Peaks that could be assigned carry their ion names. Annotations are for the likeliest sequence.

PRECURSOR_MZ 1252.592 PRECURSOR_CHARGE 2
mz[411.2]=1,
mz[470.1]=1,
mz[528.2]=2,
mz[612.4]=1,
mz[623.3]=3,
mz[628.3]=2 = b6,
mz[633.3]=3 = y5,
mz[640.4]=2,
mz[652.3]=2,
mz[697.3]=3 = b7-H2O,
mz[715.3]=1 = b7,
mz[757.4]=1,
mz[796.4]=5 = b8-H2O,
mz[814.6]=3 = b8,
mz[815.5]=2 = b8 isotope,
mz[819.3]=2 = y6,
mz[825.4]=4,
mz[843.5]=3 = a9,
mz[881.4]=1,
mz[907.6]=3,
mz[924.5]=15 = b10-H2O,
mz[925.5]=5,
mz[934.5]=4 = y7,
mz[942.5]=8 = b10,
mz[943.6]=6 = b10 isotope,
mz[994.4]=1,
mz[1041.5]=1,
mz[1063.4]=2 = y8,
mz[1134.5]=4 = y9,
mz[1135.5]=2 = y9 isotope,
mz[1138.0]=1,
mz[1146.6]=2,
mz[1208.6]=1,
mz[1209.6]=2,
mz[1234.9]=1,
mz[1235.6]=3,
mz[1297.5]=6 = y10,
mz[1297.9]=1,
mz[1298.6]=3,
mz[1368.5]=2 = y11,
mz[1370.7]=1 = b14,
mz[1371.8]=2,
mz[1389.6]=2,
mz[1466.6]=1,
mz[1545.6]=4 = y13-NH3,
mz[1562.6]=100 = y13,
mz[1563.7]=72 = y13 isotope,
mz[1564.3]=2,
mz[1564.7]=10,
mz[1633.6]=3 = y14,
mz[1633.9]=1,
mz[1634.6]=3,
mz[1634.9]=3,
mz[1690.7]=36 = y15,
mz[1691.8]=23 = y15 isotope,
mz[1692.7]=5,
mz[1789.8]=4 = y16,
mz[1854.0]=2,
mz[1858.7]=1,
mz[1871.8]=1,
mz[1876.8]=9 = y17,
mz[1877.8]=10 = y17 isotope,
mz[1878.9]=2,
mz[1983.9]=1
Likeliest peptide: LVMGQVSVGAPPAYAEDWEEAER
Est. probability: 0.99
PTMs: none
Chemical formula: C110H166N28O37S
Monoisotopic mass: 2503.1689 Da
Explained intensity: 81%
Bonds covered: 12 of 22
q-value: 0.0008
Order not shown by the fragments: L1-V6, E19-R23

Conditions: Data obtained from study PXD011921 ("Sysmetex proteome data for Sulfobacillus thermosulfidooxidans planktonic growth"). Conditions of this sample: organism: Sulfobacillus thermosulfidooxidans; strain: DSM 9293; genome: GCF_900176145.1; material: planktonic cells. Digestion enzyme: trypsin. The experiment used LTQ Orbitrap Elite as its mass spectrometer. The fragment scans are low resolution (about ±0.5 m/z).